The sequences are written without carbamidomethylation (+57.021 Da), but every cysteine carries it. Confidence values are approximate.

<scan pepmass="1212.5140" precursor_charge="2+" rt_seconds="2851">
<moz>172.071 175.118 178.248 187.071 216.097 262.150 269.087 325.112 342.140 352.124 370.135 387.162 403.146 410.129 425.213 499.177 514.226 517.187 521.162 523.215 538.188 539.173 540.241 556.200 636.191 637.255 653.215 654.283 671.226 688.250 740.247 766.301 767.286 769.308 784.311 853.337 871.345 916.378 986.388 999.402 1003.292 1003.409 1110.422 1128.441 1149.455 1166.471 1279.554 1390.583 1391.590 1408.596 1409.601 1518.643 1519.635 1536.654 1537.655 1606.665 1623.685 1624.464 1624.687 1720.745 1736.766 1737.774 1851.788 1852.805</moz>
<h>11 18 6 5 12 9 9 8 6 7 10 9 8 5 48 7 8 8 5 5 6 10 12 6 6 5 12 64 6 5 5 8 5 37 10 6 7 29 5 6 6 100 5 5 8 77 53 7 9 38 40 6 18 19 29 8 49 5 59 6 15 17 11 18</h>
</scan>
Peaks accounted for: 175.118 y1 +R, 262.150 y2 +S, 425.213 y3 +Y, 540.241 y4 +D, 654.283 y5 +N, 769.308 y6 +D, 916.378 y7 +F, 1003.409 y8 +S, 1166.471 y9 +Y, 1279.554 y10 +L, 1408.596 y11 +E, 1536.654 y12 +Q, 1623.685 y13 +S, 1736.766 y14 +L, 1851.788 y15 +D, 172.071 b2 +GN, 387.162 b4 +NT, 688.250 b7 +GED, 523.215 y4-NH3, 637.255 y5-NH3, 986.388 y8-NH3, 1149.455 y9-NH3, 1390.583 y11-H2O, 1518.643 y12-H2O, 1519.635 y12-NH3, 1606.665 y13-NH3, 269.087 b3-NH3, 370.135 b4-NH3, 556.200 b6-NH3, 671.226 b7-NH3, 784.311 b8-NH3, 871.345 b9-NH3, 999.402 b10-NH3, 1128.441 b11-NH3, 187.071 GE internal, 216.097 NT internal, 403.146 TGED internal, 1391.590 y11-H2O isotope, 1409.601 y11 isotope, 1537.655 y12 isotope, 1624.687 y13 isotope, 1737.774 y14 isotope, 1852.805 y15 isotope
Matches:
#1 GNNTGEDLSQELYSFDNDYSR: 0.99
Modifications: none
Formula: C101H146N28O42
Calculated monoisotopic mass: 2423.0149 Da
Mass error: -0.6 ppm
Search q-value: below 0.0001

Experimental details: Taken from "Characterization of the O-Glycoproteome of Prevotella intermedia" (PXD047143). The sample was prepared from Prevotella intermedia ATCC 25611 = DSM 20706. Conditions of this sample: strain: ATCC 25611. The peptides come from proteins digested with trypsin. The experiment used Orbitrap Fusion Lumos as its mass spectrometer.